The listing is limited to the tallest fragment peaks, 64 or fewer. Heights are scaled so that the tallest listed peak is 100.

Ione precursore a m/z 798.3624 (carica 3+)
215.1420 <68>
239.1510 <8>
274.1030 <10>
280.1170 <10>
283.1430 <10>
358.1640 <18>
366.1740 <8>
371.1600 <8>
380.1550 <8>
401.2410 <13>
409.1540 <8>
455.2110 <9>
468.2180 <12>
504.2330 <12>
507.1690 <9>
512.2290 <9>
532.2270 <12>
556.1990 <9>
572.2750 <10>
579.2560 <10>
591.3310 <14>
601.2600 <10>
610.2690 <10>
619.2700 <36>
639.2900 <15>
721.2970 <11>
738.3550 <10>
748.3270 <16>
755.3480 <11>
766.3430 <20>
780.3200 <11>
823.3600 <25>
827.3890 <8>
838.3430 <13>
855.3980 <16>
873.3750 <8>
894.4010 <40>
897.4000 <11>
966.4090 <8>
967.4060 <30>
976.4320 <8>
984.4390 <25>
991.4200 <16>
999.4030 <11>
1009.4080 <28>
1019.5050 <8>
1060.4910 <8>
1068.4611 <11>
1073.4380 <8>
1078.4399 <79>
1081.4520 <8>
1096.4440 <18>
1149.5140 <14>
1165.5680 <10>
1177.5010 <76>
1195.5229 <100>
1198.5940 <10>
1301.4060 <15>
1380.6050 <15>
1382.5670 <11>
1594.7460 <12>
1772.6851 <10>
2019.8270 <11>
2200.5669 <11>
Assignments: 215.14 = y2, 283.14 = internal PAN, 358.16 = internal EVE, 532.23 = b4, 601.26 = b5-H2O, 619.27 = b5, 748.33 = b6-H2O, 766.34 = b6, 823.36 = b7, 894.40 = b8, 967.41 = b18-NH3(2+), 991.42 = b9-H2O, 1009.41 = b9, 1068.46 = a10, 1078.44 = b10-H2O, 1081.45 = b20-NH3(2+), 1096.44 = b10, 1177.50 = b11-H2O, 1195.52 = b11
Best candidate: (-17.03)-QPWHSFGADSVPANTENEVEPV, 0.90
Formula: C106H149N27O37
Calculated monoisotopic mass: 2392.0608 Da
Precursor mass error: +1.9 ppm
Explained intensity: 56%
Cleavages seen: 9 of 21
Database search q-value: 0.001
Protein: Amyloid-beta precursor protein (APP, P05067)
Protein's organism: Homo sapiens
Neutral mass: 2392.065 Da
Order not fixed by the main ion series: Q1-H4, P12-E20, P21-V22

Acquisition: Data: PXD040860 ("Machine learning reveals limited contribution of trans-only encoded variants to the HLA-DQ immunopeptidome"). Sample organism: Homo sapiens. Was there a digestion step? No, the peptides were measured without protease treatment. Source instrument: TripleTOF 5600.